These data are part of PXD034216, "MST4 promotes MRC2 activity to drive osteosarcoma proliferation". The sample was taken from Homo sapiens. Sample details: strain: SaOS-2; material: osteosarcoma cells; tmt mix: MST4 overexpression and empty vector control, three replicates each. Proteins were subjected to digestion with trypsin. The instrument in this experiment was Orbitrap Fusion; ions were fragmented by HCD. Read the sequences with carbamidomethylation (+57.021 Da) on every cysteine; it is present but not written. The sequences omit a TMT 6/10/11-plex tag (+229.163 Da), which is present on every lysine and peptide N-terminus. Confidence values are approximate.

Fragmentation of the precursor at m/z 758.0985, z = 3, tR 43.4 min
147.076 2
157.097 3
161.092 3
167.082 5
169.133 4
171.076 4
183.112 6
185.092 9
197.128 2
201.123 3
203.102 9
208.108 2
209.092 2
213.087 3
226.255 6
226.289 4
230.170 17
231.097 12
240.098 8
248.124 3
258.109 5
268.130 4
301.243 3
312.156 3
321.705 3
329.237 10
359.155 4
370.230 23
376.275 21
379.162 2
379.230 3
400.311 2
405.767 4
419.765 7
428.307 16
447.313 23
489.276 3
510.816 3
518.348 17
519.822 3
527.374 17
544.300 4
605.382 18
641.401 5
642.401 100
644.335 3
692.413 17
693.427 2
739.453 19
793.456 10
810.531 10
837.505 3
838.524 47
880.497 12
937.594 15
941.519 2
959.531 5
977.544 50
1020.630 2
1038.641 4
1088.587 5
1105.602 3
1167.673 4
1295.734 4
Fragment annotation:
ion	m/z
y1 +K	376.275
y2 +A	447.313
y3 +A	518.348
y4 +S	605.382
y5 +S	692.413
y6 +T	793.456
y7 +S	880.497
y8 +P	977.544
y8(2+)	489.276
y9 +Q	1105.602
b1 +V	329.237
b2 +V	428.307
b3 +V	527.374
b4 +D	642.401
b5 +P	739.453
b6 +V	838.524
b7 +V	937.594
b8 +T	1038.641
b9 +E	1167.673
b10 +Q	1295.734
y8-H2O	959.531
y9-NH3	1088.587
y9-H2O(2+)	544.300
b8-H2O	1020.630
a1	301.243
a2	400.311
a6	810.531
PS-CO internal	157.097
PS-H2O internal	167.082
PV-CO internal	169.133
VT-H2O internal	183.112
PS internal	185.092
PV internal	197.128
VT internal	201.123
TE-CO internal	203.102
DP internal	213.087
TE internal	231.097
EQ-H2O internal	240.098
EQ internal	258.109
VDP internal	312.156
TEQ internal	359.155
intact tag	230.170
Likeliest peptide: VVVDPVVTEQPSTSSAAK
Confidence: 0.99
Other possibilities: none found
Mods: only the fixed ones; Molecular formula: C94[13C]8H172N22[15N]2O33; Theoretical neutral mass: 2271.2728 Da; Share of listed intensity explained: 85%; Measured neutral mass: 2271.274 Da; Order not shown by the fragments: none